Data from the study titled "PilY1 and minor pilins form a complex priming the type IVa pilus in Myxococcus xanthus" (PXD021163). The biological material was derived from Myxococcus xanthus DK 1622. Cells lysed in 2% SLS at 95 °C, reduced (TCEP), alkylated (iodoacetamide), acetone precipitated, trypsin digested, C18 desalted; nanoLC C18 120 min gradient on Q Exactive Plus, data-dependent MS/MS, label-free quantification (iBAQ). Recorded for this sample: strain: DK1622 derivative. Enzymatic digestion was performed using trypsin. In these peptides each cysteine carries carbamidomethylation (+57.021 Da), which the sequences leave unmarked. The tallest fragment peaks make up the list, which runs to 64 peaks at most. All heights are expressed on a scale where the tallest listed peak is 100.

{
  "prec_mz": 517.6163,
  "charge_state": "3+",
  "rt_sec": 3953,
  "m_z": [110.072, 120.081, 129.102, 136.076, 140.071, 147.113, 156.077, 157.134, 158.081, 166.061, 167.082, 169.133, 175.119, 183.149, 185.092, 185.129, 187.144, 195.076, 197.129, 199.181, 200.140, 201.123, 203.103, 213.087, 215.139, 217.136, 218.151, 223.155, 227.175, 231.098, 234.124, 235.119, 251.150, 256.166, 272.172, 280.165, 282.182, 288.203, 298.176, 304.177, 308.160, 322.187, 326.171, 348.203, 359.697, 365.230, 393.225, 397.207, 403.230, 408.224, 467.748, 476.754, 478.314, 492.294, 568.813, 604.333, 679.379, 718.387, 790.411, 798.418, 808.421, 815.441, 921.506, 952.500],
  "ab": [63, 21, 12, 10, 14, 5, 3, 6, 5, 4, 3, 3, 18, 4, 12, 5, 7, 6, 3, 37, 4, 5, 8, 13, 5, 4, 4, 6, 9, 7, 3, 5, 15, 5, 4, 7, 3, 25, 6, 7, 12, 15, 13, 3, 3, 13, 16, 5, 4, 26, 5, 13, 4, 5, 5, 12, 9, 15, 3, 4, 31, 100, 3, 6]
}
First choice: ETIAALHPPEGFLR - 99%
Molecular formula: C71H111N19O20 | Intensity explained: 64% | Cleavages seen: 9 of 13 | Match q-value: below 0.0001 | From protein: Lipoprotein (MXAN_2722, Q1D8T4) | Protein's organism: Myxococcus xanthus | Measured neutral mass: 1549.827 Da | Order not shown by the fragments: E1-T2, A5-L6, P9-E10, G11-F12
Fragment annotation: 815.441 [y7] | 110.072 [immonium H] | 408.224 [y7²⁺] | 288.203 [y2] | 120.081 [immonium F] | 175.119 [y1] | 393.225 [int. AALH] | 322.187 [int. ALH] | 251.150 [int. LH] | 718.387 [y6] | 476.754 [y8²⁺] | 326.171 [b3-H2O] | 213.087 [b2-H2O] | 604.333 [y11²⁺] | 203.103 [a2] | 231.098 [b2] | 187.144 [int. TI-CO] | 952.500 [y8] | 223.155 [int. LH-CO] | 157.134 [int. IA-CO] | 467.748 [y8-H2O²⁺] | 397.207 [b4-H2O] | 492.294 [y4] | 235.119 [int. HP] | 215.139 [int. TI] | 568.813 [y10²⁺] | 185.129 [int. IA] | 256.166 [int. IAA] | 798.418 [y7-NH3] | 197.129 [int. TI-H2O] | 359.697 [y6²⁺] | 348.203 [int. LHP]
Probably co-isolated: LIEYLDLR [z=2] - 227.175 [b2] | 403.230 [y3] | 679.379 [y5] | 808.421 [y6] | 921.506 [y7]